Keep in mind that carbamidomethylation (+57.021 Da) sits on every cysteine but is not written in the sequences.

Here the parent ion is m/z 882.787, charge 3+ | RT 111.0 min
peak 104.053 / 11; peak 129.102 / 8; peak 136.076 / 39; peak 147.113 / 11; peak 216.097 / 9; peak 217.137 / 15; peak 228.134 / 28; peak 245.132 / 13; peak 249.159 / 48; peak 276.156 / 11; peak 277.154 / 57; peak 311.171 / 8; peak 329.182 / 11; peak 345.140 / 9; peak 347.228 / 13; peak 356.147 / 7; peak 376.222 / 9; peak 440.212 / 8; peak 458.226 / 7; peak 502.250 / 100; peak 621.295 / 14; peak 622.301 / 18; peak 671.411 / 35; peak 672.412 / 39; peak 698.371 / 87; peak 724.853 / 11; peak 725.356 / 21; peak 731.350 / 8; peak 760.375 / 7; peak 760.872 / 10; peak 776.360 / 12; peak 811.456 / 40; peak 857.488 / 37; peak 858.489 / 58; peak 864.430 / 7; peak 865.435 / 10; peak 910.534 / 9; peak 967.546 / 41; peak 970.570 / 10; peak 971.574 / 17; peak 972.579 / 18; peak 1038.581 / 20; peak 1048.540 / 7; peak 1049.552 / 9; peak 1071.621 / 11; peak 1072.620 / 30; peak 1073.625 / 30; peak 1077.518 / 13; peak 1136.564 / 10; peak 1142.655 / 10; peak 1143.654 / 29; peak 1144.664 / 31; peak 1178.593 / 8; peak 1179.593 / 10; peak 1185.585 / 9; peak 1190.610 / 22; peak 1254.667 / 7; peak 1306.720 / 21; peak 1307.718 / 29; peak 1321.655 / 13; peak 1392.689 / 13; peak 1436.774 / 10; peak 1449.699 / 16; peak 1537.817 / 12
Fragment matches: y1 at 147.113 | y2 at 276.156 | y4 at 502.250 | y6 at 698.371 | y7 at 811.456 | y8 at 910.534 | y9 at 967.546 | y10 at 1038.581 | y12 at 1254.667 | y22^2+ at 1185.585 | b2 at 277.154 | b3 at 376.222 | b9 at 1077.518 | b10 at 1190.610 | b11 at 1321.655 | b12 at 1392.689 | y1-H2O at 129.102 | b13-H2O^2+ at 731.350 | a2 at 249.159 | internal IM-CO at 217.137 | internal IM at 245.132 | internal SEAG at 345.140 | internal PEE at 356.147 | immonium M at 104.053 | immonium Y at 136.076
Suggested sequence: YLVTDDDRVIMASEAGVLPVPEEK 99%
Modified residues: none
Explained intensity: 48%
Backbone bonds with an ion: 14 of 23
Observed mass: 2645.339 Da
Order not fixed by the main ion series: Y1-L2, T4-V9, S13-E14, P19-V20, P21-E22
Another precursor seems to contribute: INTEYATIWPNITVK, charge 2, m/z 881.97; its peaks: b2 at 228.134 | b3 at 329.182 | y3 at 347.228 | b4 at 458.226 | y6 at 671.411 | y7 at 857.488 | y8 at 970.570 | y9 at 1071.621 | y10 at 1142.655

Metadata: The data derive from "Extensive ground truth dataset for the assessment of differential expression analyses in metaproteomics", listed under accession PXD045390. The digest was prepared with trypsin. Peptides were fragmented with HCD and the spectra were recorded on Orbitrap Exploris 480.